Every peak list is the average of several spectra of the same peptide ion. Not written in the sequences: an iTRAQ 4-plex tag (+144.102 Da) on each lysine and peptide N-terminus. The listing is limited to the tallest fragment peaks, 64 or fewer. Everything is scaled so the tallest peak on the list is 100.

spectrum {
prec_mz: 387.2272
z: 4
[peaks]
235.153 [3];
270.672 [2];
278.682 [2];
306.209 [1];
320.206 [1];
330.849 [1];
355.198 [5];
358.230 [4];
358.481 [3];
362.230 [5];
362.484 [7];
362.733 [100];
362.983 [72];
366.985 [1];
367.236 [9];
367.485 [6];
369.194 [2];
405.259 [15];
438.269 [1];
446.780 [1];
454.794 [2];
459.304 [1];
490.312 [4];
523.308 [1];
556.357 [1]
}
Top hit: RVS[Phospho]AVPRPPAK
Confidence in the match: 0.99
Competing matches: n/a
Modifications: phosphorylation on S3
Formula: C60[13C]6H117N20[15N]2O18P
Calculated monoisotopic mass: 1544.8796 Da
Intensity explained: 83%
Protein match: Translocating chain-associated membrane protein 2 (Tram2, Q924Z5)
Position in protein: 330-340
Taxon: Mus musculus
Fragment ions:
precursor-H3PO4⁴⁺: 362.733
precursor-H3PO4⁴⁺ M+1: 362.983
y6²⁺: 405.259
y8²⁺: 490.312
b3-H3PO4²⁺: 235.153
b4-H3PO4²⁺: 270.672
y4²⁺: 278.682
b5²⁺: 369.194
y7²⁺: 454.794
y4: 556.357
b7³⁺: 330.849
y3: 459.304
b5-H3PO4²⁺: 320.206
b7-H3PO4²⁺: 446.780

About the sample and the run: Sample organism: Mus musculus. How were the ions fragmented? By HCD.